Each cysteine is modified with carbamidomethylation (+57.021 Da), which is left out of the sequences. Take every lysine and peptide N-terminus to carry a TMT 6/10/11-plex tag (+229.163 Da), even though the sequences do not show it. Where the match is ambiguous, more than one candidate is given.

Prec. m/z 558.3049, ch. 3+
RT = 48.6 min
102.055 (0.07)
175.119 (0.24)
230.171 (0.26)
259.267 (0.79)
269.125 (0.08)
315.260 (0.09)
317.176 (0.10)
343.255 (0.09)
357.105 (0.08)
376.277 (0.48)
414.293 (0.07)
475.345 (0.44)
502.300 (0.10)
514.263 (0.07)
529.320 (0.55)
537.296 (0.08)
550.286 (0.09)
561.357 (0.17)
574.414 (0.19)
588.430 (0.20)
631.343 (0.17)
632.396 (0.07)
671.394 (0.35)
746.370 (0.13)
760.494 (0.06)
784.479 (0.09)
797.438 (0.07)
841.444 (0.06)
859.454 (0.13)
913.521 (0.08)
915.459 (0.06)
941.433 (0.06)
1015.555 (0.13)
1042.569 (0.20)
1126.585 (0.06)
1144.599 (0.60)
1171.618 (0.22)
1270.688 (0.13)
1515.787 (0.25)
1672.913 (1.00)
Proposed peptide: IADERLDEVVER - 0.99
Modifications: only the fixed ones | Formula: C68[13C]4H122N19[15N]O25 | Error: -3.9 ppm | Intensity explained: 54% | Source protein: Uncharacterized ABC transporter ATP-binding protein YdbJ (ydbJ, P96605) | Taxon: Bacillus subtilis | Observed mass: 1671.893 Da
Explained peaks:
102.055 (0.07) = imm(E)
175.119 (0.24) = y1
230.171 (0.26) = intact tag
259.267 (0.79) = unknown
269.125 (0.08) = unknown
315.260 (0.09) = a1
317.176 (0.10) = unknown
343.255 (0.09) = b1
357.105 (0.08) = unknown
376.277 (0.48) = unknown
414.293 (0.07) = b2
475.345 (0.44) = unknown
502.300 (0.10) = y4
514.263 (0.07) = int DERL
529.320 (0.55) = b3
537.296 (0.08) = unknown
550.286 (0.09) = unknown
561.357 (0.17) = unknown
574.414 (0.19) = unknown
588.430 (0.20) = unknown
631.343 (0.17) = y5
632.396 (0.07) = unknown
671.394 (0.35) = unknown
746.370 (0.13) = y6
760.494 (0.06) = unknown
784.479 (0.09) = unknown
797.438 (0.07) = b5-NH3
841.444 (0.06) = y7-H2O
859.454 (0.13) = y7
913.521 (0.08) = unknown
915.459 (0.06) = unknown
941.433 (0.06) = unknown
1015.555 (0.13) = y8
1042.569 (0.20) = b7
1126.585 (0.06) = y9-H2O
1144.599 (0.60) = y9
1171.618 (0.22) = b8
1270.688 (0.13) = b9
1515.787 (0.25) = unknown
1672.913 (1.00) = p

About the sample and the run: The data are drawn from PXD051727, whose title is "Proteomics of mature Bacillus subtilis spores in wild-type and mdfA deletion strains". Material from Bacillus subtilis PY79 was analysed. Conditions of this sample: strain: PY79; material: mature spores; extract: high pH reversed-phase peptide fraction; fraction: 1. Enzyme used for proteolysis: trypsin. Measured on Orbitrap Fusion.